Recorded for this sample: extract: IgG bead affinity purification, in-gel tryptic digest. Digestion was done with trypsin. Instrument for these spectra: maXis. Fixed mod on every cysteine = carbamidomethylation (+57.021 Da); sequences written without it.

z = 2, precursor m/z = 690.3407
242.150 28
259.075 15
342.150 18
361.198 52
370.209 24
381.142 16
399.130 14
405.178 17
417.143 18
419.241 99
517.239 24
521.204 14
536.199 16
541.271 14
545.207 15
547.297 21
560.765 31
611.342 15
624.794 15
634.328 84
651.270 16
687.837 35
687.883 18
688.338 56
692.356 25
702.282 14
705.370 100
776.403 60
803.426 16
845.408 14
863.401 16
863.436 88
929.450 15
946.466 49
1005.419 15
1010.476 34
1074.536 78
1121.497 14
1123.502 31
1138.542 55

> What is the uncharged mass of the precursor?
1378.667 Da [(m/z − 1.00728) × 2].

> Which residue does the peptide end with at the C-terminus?
R, arginine.

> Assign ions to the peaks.
ion	m/z
y3 +PFR	419.24
y4 +Q	547.30
y5 +S	634.33
y6 +A	705.37
y7 +A	776.40
y8 +S	863.44
y9 +M(+15.99)	1010.48
y10 +Q	1138.54
b2 +LQ	242.15
b3 +Q	370.21
b4 +M(+15.99)	517.24
y6-NH3	688.34
y10-CH4SO	1074.54
y10-NH3	1121.50
y10-H2O²⁺	560.77
y11-H2O²⁺	624.79

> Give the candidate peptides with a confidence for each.
LQQM(+15.99)SAASQPFR (almost certain)